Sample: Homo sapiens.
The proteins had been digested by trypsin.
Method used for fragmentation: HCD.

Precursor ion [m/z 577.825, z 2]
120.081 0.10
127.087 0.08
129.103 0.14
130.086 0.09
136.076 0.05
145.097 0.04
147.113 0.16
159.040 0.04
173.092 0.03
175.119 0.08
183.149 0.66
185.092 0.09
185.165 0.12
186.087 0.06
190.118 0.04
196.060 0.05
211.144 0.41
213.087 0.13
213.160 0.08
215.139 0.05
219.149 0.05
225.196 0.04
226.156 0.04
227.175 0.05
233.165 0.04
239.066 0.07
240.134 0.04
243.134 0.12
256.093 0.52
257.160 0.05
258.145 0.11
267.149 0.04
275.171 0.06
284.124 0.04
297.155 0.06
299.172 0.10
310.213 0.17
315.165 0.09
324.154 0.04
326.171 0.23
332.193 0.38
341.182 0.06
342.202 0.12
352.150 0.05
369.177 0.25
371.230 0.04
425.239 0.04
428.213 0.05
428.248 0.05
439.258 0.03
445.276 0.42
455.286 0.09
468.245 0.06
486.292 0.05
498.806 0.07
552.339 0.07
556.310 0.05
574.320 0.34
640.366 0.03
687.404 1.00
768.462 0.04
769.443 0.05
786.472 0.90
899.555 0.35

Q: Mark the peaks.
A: 129.103 is y1-H2O, 130.086 is y1-NH3, 147.113 is y1, 159.040 is b1, 183.149 is int(PL-CO), 185.165 is int(LV-CO), 186.087 is int(GQ), 211.144 is int(PL), 213.160 is int(LV), 215.139 is int(IE-CO), 243.134 is int(IE), 256.093 is b2, 257.160 is y2-H2O, 258.145 is y2-NH3, 275.171 is y2, 299.172 is int(LGQ), 310.213 is int(PLV), 315.165 is y3-NH3, 332.193 is y3, 341.182 is a3, 342.202 is int(VIE), 369.177 is b3, 428.213 is int(ELGQ), 428.248 is y4-NH3, 445.276 is y4, 455.286 is int(LVIE), 468.245 is b4, 498.806 is y9(2+), 552.339 is int(PLVIE), 556.310 is y5-H2O, 574.320 is y5, 687.404 is y6, 768.462 is y7-H2O, 769.443 is y7-NH3, 786.472 is y7, 899.555 is y8

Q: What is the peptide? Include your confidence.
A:
  [Carbamyl]-DPLVIELGQK, 99%

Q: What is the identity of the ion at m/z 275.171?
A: mz=275.171; ion=y2; description=the last 2 residues (QK), charge 1+

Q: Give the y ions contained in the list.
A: y1, y2, y3, y4, y5, y6, y7, y8 and y9.